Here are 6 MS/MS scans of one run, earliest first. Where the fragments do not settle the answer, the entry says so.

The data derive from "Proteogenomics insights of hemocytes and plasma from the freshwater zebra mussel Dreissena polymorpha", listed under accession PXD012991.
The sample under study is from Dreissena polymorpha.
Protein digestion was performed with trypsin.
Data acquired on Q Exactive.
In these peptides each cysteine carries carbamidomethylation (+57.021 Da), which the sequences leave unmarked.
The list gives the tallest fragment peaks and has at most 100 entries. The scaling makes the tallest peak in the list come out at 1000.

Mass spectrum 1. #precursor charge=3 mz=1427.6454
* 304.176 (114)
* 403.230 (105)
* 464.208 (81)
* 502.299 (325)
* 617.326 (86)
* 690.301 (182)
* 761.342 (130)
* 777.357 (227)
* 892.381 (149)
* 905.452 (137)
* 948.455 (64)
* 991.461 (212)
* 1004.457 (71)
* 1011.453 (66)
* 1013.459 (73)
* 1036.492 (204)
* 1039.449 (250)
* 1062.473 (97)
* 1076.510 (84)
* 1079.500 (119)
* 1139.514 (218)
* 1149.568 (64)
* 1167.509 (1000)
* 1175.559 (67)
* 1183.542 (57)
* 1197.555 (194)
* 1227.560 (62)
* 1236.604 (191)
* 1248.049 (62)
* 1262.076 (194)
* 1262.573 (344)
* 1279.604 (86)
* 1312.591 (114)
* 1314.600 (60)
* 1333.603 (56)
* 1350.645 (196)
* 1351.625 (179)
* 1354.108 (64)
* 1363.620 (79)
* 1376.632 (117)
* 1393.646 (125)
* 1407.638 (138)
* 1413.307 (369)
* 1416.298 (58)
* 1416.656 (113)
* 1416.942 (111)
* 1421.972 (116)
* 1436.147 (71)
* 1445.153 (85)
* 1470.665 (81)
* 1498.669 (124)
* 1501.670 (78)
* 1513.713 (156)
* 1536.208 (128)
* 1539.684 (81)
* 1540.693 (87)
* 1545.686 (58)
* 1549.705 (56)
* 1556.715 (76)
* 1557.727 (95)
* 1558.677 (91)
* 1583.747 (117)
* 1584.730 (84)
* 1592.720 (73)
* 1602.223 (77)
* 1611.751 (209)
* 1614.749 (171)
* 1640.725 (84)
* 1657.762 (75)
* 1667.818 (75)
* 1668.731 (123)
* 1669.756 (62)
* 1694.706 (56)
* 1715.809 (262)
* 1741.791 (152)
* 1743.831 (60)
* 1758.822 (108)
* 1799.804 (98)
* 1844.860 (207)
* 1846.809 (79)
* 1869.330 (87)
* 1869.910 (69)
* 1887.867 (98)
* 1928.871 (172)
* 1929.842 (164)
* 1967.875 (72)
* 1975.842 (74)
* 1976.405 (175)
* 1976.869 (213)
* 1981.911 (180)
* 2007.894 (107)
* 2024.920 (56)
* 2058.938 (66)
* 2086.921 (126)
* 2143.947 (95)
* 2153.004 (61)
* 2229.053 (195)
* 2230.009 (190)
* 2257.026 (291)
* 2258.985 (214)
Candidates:
* FRCPEAMFQPSFLGMESAGIHETTYNSIMK(carb)CDVDIR: 90%
Explained peaks: y3+ at 403.230; y4+ at 502.299; y5+ at 617.326; y6+ at 777.357; y7+ at 948.455; y8+ at 1079.500; y10+ at 1279.604; y11+ at 1393.646; y12+ at 1556.715; y13+ at 1657.762; y14+ at 1758.822; y15+ at 1887.867; y16+ at 2024.920; y27++ at 1557.727; b2+ at 304.176; b3+ at 464.208; b5+ at 690.301; b6+ at 761.342; b7+ at 892.381; b8+ at 1039.449; b9+ at 1167.509; b12+ at 1498.669; b13+ at 1611.751; b15+ at 1799.804; b16+ at 1928.871; b18+ at 2086.921; b19+ at 2143.947; b20+ at 2257.026; b21++ at 1197.555; b22++ at 1262.076; b23++ at 1312.591; b26++ at 1501.670; y8-NH3+ at 1062.473; y9-NH3+ at 1175.559; y10-NH3+ at 1262.573; y11-NH3+ at 1376.632; y12-NH3+ at 1539.684; y13-NH3+ at 1640.725; y14-NH3+ at 1741.791; y16-NH3+ at 2007.894; y16-NH3++ at 1004.457; y35-NH3++ at 2058.938; b11-H2O+ at 1333.603; b24-H2O++ at 1354.108; b25-NH3++ at 1436.147; b28-H2O++ at 1592.720; a8+ at 1011.453; a9+ at 1139.514; a12+ at 1470.665; a13+ at 1583.747; prec-NH3+++ at 1421.972; y12-NH3+ iso1 at 1540.693

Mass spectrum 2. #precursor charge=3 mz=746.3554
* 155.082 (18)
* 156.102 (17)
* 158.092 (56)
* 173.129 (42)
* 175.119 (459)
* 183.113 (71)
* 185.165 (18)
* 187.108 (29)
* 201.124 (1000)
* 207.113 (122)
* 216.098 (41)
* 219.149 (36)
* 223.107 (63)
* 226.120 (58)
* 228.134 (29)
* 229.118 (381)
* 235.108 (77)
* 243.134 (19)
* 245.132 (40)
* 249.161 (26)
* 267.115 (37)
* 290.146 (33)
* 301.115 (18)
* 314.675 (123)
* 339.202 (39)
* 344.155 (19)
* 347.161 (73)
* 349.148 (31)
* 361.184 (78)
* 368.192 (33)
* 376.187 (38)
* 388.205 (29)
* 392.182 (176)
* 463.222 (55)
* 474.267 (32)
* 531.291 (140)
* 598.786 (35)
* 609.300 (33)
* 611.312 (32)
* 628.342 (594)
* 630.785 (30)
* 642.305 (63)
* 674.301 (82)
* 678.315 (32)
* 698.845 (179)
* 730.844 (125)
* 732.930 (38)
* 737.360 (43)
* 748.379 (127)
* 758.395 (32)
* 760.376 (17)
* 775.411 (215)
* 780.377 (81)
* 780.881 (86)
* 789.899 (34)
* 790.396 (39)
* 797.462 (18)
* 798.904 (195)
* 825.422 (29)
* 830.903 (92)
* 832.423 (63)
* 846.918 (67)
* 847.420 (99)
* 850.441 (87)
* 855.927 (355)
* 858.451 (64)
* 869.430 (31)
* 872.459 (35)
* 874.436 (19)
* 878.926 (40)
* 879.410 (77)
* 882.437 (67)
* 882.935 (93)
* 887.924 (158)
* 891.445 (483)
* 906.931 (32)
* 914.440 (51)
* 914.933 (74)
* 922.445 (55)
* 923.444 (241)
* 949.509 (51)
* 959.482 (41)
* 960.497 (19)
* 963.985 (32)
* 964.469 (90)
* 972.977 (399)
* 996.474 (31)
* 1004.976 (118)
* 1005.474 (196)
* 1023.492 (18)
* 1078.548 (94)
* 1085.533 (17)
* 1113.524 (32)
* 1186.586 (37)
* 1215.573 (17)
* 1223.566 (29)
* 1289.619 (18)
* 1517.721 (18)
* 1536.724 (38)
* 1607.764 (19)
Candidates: no confident match

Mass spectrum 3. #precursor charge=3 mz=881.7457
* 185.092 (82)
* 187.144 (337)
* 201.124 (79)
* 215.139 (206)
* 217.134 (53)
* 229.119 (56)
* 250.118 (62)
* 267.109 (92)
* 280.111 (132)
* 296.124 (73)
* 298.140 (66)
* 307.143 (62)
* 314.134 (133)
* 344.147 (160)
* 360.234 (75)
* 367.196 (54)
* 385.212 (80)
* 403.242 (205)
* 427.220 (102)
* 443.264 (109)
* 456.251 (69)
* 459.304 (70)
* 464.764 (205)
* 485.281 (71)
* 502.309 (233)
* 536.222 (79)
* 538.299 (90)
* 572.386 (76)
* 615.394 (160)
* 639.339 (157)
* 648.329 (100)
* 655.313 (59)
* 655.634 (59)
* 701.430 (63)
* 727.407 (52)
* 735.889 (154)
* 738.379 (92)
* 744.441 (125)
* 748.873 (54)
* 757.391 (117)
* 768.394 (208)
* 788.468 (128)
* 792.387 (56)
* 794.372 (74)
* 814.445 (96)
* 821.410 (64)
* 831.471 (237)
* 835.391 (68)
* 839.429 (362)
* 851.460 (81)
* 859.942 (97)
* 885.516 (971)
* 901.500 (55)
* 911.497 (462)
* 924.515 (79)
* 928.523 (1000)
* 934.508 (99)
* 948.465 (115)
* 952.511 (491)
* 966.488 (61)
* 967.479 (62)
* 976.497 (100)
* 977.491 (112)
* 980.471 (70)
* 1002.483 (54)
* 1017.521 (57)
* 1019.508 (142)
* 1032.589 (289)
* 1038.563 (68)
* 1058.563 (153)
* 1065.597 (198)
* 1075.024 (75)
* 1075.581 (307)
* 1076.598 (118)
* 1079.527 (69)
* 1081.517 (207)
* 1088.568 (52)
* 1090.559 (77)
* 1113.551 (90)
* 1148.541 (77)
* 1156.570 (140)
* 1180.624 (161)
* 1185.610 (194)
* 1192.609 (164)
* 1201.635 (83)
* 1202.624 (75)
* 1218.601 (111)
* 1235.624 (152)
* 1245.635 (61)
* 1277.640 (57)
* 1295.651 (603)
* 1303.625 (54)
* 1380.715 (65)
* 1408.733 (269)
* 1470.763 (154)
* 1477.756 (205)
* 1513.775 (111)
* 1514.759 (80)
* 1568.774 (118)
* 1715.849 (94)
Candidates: unidentified

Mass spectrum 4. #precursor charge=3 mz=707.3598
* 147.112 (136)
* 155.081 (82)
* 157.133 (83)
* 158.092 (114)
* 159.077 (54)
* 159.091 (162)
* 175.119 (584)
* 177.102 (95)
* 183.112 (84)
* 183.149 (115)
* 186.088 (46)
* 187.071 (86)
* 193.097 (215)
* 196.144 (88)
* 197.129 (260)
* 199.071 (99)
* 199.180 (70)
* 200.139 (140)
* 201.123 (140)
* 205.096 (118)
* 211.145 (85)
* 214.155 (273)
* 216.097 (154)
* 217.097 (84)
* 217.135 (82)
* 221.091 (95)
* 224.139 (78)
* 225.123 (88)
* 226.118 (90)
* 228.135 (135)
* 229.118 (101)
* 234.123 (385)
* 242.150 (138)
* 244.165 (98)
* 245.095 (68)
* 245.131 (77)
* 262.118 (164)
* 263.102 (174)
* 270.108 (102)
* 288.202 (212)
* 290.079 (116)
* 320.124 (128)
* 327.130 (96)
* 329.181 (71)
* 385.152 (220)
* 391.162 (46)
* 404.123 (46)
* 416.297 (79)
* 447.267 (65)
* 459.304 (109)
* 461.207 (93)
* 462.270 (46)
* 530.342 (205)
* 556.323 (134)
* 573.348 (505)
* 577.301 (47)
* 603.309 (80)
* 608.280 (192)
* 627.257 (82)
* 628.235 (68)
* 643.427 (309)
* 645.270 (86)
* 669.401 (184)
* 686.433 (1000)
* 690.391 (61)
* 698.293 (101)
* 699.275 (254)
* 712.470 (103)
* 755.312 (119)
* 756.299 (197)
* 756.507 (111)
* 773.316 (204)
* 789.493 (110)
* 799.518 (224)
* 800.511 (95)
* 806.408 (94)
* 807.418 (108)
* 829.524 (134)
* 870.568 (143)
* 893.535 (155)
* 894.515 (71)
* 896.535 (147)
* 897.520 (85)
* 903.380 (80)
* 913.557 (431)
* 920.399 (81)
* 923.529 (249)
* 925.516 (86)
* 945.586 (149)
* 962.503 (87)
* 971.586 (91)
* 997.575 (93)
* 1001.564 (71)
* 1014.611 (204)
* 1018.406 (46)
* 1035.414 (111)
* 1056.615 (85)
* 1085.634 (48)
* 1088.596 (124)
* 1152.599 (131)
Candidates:
* QLCENAGFDATNILNK(carb)LR: 90%
Explained peaks: y1+ at 175.119; y2+ at 288.202; y3+ at 459.304; y4+ at 573.348; y5+ at 686.433; y6+ at 799.518; y7+ at 913.557; y8+ at 1014.611; y9+ at 1085.634; b2+ at 242.150; b5+ at 645.270; b7+ at 773.316; b8+ at 920.399; b9+ at 1035.414; y1-NH3+ at 158.092; y4-NH3+ at 556.323; y5-NH3+ at 669.401; y7-NH3+ at 896.535; y8-NH3+ at 997.575; b2-H2O+ at 224.139; b2-NH3+ at 225.123; b3-NH3+ at 385.152; b5-H2O+ at 627.257; b5-NH3+ at 628.235; b6-H2O+ at 698.293; b6-NH3+ at 699.275; b7-H2O+ at 755.312; b7-NH3+ at 756.299; b8-NH3+ at 903.380; b9-NH3+ at 1018.406; a2+ at 214.155; internal DA-CO at 159.077; internal GF-CO at 177.102; internal NA at 186.088; internal DA at 187.071; internal NI-CO at 200.139; internal GF at 205.096; internal TN at 216.097; internal NI at 228.135; internal FD at 263.102; internal CE at 290.079; internal GFD at 320.124; internal TNI at 329.181; internal AGFD at 391.162; internal CEN at 404.123

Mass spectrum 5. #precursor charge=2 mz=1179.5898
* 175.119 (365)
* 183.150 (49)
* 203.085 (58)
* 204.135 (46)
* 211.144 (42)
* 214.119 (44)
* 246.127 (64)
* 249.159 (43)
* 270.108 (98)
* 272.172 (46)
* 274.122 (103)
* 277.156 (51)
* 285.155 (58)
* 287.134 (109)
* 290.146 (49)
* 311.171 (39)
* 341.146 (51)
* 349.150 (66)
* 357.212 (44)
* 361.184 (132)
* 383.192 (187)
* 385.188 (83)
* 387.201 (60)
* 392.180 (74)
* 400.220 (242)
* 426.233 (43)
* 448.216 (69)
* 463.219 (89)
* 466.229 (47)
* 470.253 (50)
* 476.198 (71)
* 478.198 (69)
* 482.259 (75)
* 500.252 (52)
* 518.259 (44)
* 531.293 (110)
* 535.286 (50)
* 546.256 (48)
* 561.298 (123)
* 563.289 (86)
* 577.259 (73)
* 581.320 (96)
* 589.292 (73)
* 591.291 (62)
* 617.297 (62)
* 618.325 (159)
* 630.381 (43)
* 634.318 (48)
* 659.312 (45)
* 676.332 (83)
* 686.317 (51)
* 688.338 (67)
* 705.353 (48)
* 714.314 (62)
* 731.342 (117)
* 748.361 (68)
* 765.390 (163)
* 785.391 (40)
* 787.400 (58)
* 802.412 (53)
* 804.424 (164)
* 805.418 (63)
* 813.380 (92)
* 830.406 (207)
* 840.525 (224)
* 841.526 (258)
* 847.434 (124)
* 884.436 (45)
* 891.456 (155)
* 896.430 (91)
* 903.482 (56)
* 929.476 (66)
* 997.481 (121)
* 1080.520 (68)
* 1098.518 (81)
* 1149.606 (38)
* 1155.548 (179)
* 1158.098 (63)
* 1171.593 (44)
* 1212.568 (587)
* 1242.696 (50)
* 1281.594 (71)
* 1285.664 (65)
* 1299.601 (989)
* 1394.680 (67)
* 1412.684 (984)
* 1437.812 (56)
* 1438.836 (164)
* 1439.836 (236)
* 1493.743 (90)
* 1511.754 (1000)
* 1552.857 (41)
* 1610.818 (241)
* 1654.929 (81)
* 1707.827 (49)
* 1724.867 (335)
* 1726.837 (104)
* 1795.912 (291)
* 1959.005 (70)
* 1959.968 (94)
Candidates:
* K(carb)DLYANVVLSGGTTMFSGIADR: 55%
* (carb)-KDLYANVVLSGGTTMFSGIADR: 35%
Localization is not certain.
Explained peaks for the first candidate: y1+ at 175.119; y2+ at 290.146; y3+ at 361.184; y5+ at 531.293; y6+ at 618.325; y7+ at 765.390; y8+ at 896.430; y9+ at 997.481; y10+ at 1098.518; y11+ at 1155.548; y12+ at 1212.568; y13+ at 1299.601; y14+ at 1412.684; y15+ at 1511.754; y16+ at 1610.818; y17+ at 1724.867; y18+ at 1795.912; b2+ at 287.134; b3+ at 400.220; b4+ at 563.289; b5+ at 634.318; b6+ at 748.361; b7+ at 847.434; y10-H2O+ at 1080.520; y13-H2O+ at 1281.594; y14-H2O+ at 1394.680; y15-H2O+ at 1493.743; y17-NH3+ at 1707.827; b2-NH3+ at 270.108; b3-NH3+ at 383.192; b4-NH3+ at 546.256; b5-NH3+ at 617.297; b6-NH3+ at 731.342; b7-NH3+ at 830.406; b8-NH3+ at 929.476; a4+ at 535.286; internal NV at 214.119; internal LY-CO at 249.159; internal LY at 277.156; internal ANV at 285.155; internal YAN at 349.150; internal VLSG at 357.212; internal DLY at 392.180; internal YANV at 448.216; internal DLYA at 463.219

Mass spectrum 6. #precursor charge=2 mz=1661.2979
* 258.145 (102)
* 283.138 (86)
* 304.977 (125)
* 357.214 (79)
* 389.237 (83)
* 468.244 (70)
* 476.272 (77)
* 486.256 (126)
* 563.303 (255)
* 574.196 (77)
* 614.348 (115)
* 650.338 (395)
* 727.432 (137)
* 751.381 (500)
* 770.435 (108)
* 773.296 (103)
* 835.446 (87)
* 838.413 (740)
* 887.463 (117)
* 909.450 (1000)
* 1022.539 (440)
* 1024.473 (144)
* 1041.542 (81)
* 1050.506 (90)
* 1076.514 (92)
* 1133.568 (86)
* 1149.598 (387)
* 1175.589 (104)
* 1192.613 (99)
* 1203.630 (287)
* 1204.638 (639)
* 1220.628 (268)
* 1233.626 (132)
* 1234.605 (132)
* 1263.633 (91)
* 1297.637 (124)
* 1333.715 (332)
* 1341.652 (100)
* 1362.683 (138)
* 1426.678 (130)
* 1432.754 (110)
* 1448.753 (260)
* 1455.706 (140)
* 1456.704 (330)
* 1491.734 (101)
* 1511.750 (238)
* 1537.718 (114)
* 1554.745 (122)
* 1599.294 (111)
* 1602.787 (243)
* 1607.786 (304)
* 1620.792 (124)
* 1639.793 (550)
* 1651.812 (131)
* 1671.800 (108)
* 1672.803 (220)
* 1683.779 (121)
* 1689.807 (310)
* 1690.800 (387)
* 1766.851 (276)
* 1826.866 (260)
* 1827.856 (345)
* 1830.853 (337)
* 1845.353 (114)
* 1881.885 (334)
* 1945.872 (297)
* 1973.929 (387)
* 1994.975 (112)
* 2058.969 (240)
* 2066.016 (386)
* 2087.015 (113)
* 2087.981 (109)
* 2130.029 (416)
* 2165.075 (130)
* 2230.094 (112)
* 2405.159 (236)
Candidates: no peptide assigned